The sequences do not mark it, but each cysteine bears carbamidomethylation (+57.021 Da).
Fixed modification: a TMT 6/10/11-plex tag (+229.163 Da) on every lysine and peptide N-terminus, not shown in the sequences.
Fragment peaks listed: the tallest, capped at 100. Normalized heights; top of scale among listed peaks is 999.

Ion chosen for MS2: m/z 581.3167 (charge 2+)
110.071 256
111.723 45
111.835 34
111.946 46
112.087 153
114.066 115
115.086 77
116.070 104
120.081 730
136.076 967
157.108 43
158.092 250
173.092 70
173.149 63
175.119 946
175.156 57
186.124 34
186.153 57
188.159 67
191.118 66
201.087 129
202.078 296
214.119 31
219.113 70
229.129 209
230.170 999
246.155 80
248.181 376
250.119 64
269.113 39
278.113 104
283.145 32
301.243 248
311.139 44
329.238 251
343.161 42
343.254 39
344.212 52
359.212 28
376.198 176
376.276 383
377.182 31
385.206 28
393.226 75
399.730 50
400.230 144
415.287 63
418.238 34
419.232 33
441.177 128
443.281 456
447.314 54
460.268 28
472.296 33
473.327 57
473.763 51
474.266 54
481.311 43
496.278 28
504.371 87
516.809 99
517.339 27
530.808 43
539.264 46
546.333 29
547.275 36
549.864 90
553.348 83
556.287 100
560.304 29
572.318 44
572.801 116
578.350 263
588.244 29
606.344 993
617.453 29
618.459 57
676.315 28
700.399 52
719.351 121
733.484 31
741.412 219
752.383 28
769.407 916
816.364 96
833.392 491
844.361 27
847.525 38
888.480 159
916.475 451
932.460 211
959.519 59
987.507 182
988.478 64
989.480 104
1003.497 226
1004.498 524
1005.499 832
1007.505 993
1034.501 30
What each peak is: 112.09: immonium R-NH3; 120.08: immonium F; 136.08: immonium Y; 157.11: y(1)-H2O; 158.09: y(1)-NH3; 175.12: y(1); 191.12: internal FA-CO; 219.11: internal FA; 229.13: y(2)-NH3; 230.17: cleaved tag; 246.16: y(2); 250.12: internal NY-CO; 278.11: internal NY; 283.15: internal YF-CO; 301.24: a(1); 311.14: internal YF; 329.24: b(1); 376.20: y(3)-NH3; 393.23: y(3); 415.29: a(2); 441.18: internal NYY; 443.28: b(2); 539.26: y(4)-NH3; 556.29: y(4); 572.80: precursor-NH3 2+; 578.35: a(3); 588.24: internal NYYF; 606.34: b(3); 719.35: y(5); 741.41: a(4); 752.38: b(4)-NH3; 769.41: b(4); 816.36: y(6)-NH3; 833.39: y(6); 888.48: a(5); 916.48: b(5); 959.52: a(6); 987.51: b(6)
Best hit: VNYYFAR - firm, 99%
Modifications: only the fixed ones | Elemental formula: C53[13C]4H81N12[15N]O13 | Monoisotopic mass: 1160.6181 Da | Share of listed intensity explained: 60% | Protein match: Outer membrane protein beta-barrel domain-containing protein (EU348_18985, A0A411DS19) | Location: 91-97 | Precursor neutral mass: 1160.619 Da | Peptide ends: one end was not made by the enzyme

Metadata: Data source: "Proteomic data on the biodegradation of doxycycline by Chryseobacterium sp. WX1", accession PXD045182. Material from Chryseobacterium sp. P567 was analysed. Experimental condition: strain: WX1; material: cells; time: 24 h; medium: doxycycline degradation medium. The digestion used trypsin. Setup: Orbitrap Exploris 480, HCD.